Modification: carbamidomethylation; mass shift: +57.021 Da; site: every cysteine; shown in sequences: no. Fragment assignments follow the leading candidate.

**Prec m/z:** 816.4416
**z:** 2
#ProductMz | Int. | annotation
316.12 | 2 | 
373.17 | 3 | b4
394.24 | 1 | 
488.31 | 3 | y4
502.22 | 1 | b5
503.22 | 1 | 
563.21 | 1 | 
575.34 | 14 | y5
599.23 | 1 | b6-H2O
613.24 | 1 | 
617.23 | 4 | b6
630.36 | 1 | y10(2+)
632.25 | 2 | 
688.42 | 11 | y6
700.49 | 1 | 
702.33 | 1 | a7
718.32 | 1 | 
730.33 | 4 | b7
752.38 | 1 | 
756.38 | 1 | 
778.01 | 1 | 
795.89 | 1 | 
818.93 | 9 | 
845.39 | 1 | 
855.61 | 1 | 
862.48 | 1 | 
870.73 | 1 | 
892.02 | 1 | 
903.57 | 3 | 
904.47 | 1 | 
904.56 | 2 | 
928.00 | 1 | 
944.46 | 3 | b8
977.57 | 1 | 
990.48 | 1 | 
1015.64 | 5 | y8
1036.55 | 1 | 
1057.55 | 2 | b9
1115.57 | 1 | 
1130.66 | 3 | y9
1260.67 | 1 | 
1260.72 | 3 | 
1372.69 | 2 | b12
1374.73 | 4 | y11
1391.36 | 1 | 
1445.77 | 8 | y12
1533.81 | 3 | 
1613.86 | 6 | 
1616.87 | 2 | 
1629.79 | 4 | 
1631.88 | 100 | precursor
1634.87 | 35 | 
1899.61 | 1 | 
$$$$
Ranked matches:
* VSADEDLK(hib)LSDLLK - 0.90
Mods: hydroxyisobutyrylation on K8
Elemental formula: C71H122N16O27
Matched intensity: 64%
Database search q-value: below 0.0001
Protein match: Sorting nexin-6 (Snx6, Q6P8X1)
Location: 284-297
Organism: Mus musculus
Residues whose order the peaks leave open: V1-S2, D11-L12, L13-K14

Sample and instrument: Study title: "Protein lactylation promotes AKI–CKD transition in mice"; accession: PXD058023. Organism of origin: Mus musculus. Sample details: material: kidney. The sample was digested using trypsin. For these measurements the instrument was timsTOF Pro. Fragments with a clear isotope pattern were recalculated as singly charged ions.